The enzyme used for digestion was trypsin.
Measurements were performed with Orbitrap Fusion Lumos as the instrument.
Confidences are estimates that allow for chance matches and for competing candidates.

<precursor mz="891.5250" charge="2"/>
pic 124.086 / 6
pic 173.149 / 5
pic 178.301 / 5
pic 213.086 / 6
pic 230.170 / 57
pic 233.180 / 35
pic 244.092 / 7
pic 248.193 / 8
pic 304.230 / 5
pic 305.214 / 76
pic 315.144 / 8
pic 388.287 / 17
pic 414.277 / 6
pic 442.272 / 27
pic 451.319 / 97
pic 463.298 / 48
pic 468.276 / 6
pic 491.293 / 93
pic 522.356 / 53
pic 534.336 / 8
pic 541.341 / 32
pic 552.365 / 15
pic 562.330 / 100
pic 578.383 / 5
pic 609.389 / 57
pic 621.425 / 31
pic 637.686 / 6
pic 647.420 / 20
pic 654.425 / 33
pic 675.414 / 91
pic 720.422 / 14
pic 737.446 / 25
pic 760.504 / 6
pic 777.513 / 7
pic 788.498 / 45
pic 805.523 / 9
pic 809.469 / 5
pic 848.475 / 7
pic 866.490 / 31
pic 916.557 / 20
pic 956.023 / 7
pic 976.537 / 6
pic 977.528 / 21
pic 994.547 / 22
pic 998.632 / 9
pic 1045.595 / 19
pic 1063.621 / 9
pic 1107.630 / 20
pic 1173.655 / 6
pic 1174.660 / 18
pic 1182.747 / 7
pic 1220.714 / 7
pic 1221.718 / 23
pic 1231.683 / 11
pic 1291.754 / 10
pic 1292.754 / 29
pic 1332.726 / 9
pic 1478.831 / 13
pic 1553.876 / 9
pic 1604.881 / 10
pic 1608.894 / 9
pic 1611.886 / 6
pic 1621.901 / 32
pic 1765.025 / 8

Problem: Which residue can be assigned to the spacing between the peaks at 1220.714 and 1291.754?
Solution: The distance between the peaks is 71.040, which fits the residue mass of alanine (A), 71.037.

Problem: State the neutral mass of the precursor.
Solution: Computed: 1781.035 Da. Method: (m/z − 1.00728) × 2.

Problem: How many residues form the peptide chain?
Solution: Length: 10 residues.

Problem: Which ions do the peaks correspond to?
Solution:
y1 +K[TMTpro]: 451.319
y2 +T: 552.365
y3 +G: 609.389
y4 +Q: 737.446
y5 +E: 866.490
y6 +Q: 994.547
y7 +L: 1107.630
y8 +L: 1220.714
y9 +A: 1291.754
b1 +[TMTpro]-W: 491.293
b2 +A: 562.330
b3 +L: 675.414
b4 +L: 788.498
b5 +Q: 916.557
b6 +E: 1045.595
b7 +Q: 1173.655
y4-17: 720.422
y5-18: 848.475
y6-18: 976.537
y6-17: 977.528
a1: 463.298
a2: 534.336
a3: 647.420
a4: 760.504
whole tag: 305.214

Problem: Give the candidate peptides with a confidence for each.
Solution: [TMTpro]-WALLQEQGTK[TMTpro]
Confidence: near certain, 99%

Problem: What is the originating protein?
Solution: Keratin, type II cytoskeletal 5 (Krt5, Q922U2), residues 194 to 203 (shared; other genes: 4).

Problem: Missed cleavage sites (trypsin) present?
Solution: It has none.